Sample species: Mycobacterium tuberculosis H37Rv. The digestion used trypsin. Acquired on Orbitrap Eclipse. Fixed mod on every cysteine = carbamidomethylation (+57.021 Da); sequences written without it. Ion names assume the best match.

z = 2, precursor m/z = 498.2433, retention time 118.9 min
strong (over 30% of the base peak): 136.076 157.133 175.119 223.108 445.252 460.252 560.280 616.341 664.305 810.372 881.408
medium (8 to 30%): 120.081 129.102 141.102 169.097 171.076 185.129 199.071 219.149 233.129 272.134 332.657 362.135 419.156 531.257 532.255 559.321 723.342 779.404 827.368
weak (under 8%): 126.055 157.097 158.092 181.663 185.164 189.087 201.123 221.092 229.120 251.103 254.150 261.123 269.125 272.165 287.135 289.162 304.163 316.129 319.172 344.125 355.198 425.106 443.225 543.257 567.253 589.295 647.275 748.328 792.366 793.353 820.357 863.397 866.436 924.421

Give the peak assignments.
m/z 175.119: y1
m/z 304.163: y2
m/z 460.252: y4
m/z 559.321: y5
m/z 616.341: y6
m/z 779.404: y7
m/z 866.436: y8
m/z 158.092: y1-NH3
m/z 287.135: y2-NH3
m/z 443.225: y4-NH3
m/z 199.071: b2-H2O
m/z 362.135: b3-H2O
m/z 419.156: b4-H2O
m/z 189.087: a2
m/z 136.076: Y immonium

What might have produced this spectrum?
#1 ESYGVGVER: almost certain, 99%
Probable second peptide in the scan: LASYDGVNR, 2+, precursor 497.75. Ions: b2 185.129, y2 289.162, y4 445.252, y5 560.280, y6 723.342, y7 810.372, y8 881.408